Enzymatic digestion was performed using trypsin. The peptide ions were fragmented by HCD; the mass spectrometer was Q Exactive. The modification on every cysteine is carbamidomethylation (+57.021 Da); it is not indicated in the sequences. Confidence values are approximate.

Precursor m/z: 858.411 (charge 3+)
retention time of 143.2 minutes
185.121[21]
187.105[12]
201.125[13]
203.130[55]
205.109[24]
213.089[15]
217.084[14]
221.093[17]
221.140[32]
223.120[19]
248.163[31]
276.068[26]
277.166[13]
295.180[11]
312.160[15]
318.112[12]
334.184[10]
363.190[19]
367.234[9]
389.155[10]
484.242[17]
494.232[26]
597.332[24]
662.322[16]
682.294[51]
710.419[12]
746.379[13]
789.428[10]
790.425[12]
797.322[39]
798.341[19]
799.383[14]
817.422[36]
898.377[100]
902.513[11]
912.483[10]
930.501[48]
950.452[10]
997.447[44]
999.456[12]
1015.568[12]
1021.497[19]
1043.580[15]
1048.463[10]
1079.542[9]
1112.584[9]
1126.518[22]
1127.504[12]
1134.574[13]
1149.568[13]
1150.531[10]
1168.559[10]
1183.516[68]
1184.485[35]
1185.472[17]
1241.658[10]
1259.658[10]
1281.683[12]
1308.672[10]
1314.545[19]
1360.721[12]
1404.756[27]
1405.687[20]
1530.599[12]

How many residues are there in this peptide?
24 amino acid residues.

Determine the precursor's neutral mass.
Neutral mass: 2572.211 Da; formula: (m/z − 1.00728) × 3.

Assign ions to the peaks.
248.163 -> y2 +TK, 363.190 -> y3 +D, 494.232 -> y4 +M, 682.294 -> y6 +GM, 797.322 -> y7 +D, 898.377 -> y8 +T, 997.447 -> y9 +V, 1183.516 -> y11 +GE, 1314.545 -> y12 +M, 1530.599 -> y14 +SE, 221.093 -> b2 +YG, 334.184 -> b3 +L, 746.379 -> b7, 817.422 -> b8 +A, 930.501 -> b9 +I, 1043.580 -> b10 +L, 1259.658 -> b12 +SE, 1168.559 -> y22-NH3++, 912.483 -> b9-H2O, 1241.658 -> b12-H2O, 201.125 -> internal SL, 213.089 -> internal PD, 217.084 -> internal SE, 318.112 -> internal EMG, 484.242 -> internal PDSLA, 597.332 -> internal PDSLAI

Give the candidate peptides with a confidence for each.
1. YGLPDSLAILSEMGEVTDGMMDTK: firm